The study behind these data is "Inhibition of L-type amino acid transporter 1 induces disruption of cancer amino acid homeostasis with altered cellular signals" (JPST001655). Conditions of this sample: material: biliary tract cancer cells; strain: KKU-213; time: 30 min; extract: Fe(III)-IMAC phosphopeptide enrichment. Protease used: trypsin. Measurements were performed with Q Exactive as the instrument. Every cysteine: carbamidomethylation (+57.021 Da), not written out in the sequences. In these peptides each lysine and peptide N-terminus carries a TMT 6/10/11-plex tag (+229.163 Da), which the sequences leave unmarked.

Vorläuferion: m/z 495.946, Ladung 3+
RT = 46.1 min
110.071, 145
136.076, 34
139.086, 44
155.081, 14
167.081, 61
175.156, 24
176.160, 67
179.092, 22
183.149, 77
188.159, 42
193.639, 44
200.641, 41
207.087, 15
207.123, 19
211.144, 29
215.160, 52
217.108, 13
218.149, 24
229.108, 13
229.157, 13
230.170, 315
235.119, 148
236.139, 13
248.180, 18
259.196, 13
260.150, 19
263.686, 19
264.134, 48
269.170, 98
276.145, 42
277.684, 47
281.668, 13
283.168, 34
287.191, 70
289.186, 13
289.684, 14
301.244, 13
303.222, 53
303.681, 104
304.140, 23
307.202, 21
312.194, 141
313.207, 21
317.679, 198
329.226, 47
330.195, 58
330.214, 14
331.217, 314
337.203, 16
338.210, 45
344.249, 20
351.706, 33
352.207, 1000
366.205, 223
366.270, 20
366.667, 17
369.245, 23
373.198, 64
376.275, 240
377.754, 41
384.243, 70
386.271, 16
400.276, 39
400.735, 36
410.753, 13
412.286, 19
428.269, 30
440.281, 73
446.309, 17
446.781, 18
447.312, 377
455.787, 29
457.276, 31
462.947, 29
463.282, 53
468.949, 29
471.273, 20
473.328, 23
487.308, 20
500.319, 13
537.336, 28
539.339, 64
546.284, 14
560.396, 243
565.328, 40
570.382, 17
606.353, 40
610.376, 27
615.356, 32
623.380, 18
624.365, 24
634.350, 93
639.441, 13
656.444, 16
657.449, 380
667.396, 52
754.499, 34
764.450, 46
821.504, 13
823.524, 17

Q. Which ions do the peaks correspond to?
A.
y1 +K: 376.275
y2 +A: 447.312
y3 +L: 560.396
y4 +P: 657.449
y4++: 329.226
y5 +P: 754.499
y5++: 377.754
b1 +T: 331.217
b2 +P: 428.269
b3 +H: 565.328
b3++: 283.168
b4++ +S[Phospho]: 366.667
y4-H2O: 639.441
y5-NH3++: 369.245
y6-H3PO4: 823.524
b4-H3PO4: 634.350
b4-H3PO4++: 317.679
b5-H3PO4++: 366.205
b7-H3PO4++: 471.273
a1: 303.222
a2: 400.276
a3: 537.336
prec-H3PO4+++: 463.282
internal PL-CO: 183.149
internal PH-CO: 207.123
internal PL: 211.144
internal PH: 235.119
Imm-H: 110.071
intact tag: 230.170

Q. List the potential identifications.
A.
- TPHS[Phospho]PPLAK (0.99)

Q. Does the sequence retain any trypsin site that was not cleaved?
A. Missed cleavages: none.